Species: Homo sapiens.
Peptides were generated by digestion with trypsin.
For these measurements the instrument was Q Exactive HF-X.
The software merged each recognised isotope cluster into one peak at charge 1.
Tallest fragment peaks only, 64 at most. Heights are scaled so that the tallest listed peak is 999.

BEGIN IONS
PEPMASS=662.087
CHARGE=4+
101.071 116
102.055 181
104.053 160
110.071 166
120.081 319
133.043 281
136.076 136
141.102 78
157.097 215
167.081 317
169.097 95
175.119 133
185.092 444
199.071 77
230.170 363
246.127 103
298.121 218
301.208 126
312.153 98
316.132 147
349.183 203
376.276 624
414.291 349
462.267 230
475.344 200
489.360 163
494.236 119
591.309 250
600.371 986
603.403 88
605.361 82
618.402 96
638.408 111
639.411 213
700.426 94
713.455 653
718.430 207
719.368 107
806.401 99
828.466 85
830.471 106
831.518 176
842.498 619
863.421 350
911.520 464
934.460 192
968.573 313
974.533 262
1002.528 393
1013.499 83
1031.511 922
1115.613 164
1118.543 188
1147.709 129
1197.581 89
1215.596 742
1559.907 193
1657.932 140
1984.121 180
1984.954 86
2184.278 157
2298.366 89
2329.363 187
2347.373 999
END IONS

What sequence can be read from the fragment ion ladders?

The precursor is at m/z 662.087, its charge is 4+, and its neutral mass is 2644.319 Da.

Reading from the C-terminal end, the y series starts at water plus a proton (19.018):
y1 175.119: +156.101 = R
y3 349.183: +174.064 = maybe S + S
y4 462.267: +113.084 = L/I
y5 591.309: +129.042 = E
y6 719.368: +128.059 = Q
y7 806.401: +87.033 = S
y8 863.421: +57.020 = G
y9 934.460: +71.039 = A
y10 1031.511: +97.051 = P
y11 1118.543: +87.032 = S
y12 1215.596: +97.053 = P
Last y ion to whole peptide (MH+): 1429.73 = a gap, not read here

The b-ion series, read from the N-terminus, with a start of 1.007 (one proton):
b1 301.208: +300.201 = A with the terminal +229.16
b2 414.291: +113.083 = L/I
b3 600.371: +186.080 = W
b4 713.455: +113.084 = L/I
b5 842.498: +129.043 = E
b6 1002.528: +160.030 = C(+57.02)
b7 1115.613: +113.085 = L/I

Across the two ladders, b 1115.613 to the complement of y 1215.596: 315.12 = perhaps E + W (order unknown)

Combined: [TMT6plex]-ALWLEC[Carbamidomethyl]L[315.12]PSPAGSQEL[174.064]R. These steps give only the mass of each gap. Read L as L or I.

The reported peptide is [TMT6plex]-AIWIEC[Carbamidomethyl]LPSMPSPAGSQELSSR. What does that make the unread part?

PSM weighs 315.125, for the gap of 315.12.
SS weighs 174.064, for the gap of 174.064.
Total: 2644.319 Da calculated, 2644.319 Da from the precursor.

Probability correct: 0.99
Marked peaks: 175.119 -> y1; 349.183 -> y3; 462.267 -> y4; 591.309 -> y5; 719.368 -> y6; 806.401 -> y7; 863.421 -> y8; 934.460 -> y9; 1031.511 -> y10; 1118.543 -> y11; 1215.596 -> y12; 301.208 -> b1; 414.291 -> b2; 600.371 -> b3; 713.455 -> b4; 842.498 -> b5; 1002.528 -> b6; 1115.613 -> b7; 1013.499 -> y10-H2O; 1197.581 -> y12-H2O; 974.533 -> a6; 141.102 -> internal PA-CO; 157.097 -> internal PS-CO; 167.081 -> internal PS-H2O; 169.097 -> internal PA; 185.092 -> internal PS; 298.121 -> internal PSM-H2O; 316.132 -> internal PSM; 101.071 -> Q immonium; 102.055 -> E immonium; 104.053 -> M immonium; 133.043 -> C(cam) immonium; 230.170 -> tag ion